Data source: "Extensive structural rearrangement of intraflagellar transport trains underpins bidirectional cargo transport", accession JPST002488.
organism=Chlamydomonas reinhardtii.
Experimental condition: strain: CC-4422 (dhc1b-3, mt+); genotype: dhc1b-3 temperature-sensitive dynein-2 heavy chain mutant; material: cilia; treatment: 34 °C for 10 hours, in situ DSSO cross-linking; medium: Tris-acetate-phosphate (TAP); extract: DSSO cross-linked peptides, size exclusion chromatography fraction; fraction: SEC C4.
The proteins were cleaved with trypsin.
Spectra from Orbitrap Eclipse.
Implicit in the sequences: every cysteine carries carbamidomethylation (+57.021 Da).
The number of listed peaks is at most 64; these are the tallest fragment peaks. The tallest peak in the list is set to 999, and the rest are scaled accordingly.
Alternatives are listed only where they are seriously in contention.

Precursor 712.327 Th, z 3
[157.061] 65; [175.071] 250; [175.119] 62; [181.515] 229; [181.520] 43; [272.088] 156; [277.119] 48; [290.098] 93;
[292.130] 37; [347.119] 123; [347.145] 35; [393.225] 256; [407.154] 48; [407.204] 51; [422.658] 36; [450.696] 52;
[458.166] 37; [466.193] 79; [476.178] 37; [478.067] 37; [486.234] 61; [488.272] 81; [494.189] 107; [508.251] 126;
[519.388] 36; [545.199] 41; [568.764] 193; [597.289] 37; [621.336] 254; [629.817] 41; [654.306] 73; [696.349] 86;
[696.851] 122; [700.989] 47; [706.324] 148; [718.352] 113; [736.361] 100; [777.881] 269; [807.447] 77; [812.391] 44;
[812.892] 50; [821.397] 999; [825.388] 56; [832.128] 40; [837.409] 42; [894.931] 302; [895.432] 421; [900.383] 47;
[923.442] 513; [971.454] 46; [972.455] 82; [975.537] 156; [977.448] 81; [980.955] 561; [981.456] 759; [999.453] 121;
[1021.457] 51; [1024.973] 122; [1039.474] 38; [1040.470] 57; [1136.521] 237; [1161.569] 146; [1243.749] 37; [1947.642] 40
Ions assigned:
mz,ion
157.061,b2-H2O
175.071,b2
175.119,y1
272.088,b3-H2O
290.098,b3
292.130,internal GFS
347.119,b4
393.225,y3
407.154,internal SDGF
407.204,internal SYR
450.696,b8++
466.193,a5
476.178,b5-H2O
494.189,b5
508.251,y4
568.764,y10++
621.336,y5
654.306,y17+++
696.349,y12++
696.851,y12++ iso1
706.324,parent-H2O+++
718.352,y6-H2O
736.361,y6
777.881,y13++
812.391,y14-H2O++
812.892,y14-H2O++ iso1
821.397,y14++
837.409,y7
894.931,y15++
895.432,y15++ iso1
900.383,b8
923.442,y16++
971.454,a9
980.955,y17++
981.456,y17++ iso1
999.453,b9
1021.457,y9-H2O
1039.474,y9
1136.521,y10
Interpretation: SSDGFSYRVPDSTDIDAFR, probability 99%
Mods: none
Calculated monoisotopic mass: 2133.9603 Da
Explained intensity: 81%
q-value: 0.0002
Protein match: AAA+ ATPase domain-containing protein (CHLRE_11g476050v5, A0A2K3D8D3)
Taxon: Chlamydomonas reinhardtii
Order not shown by the fragments: D11-S12, A17-F18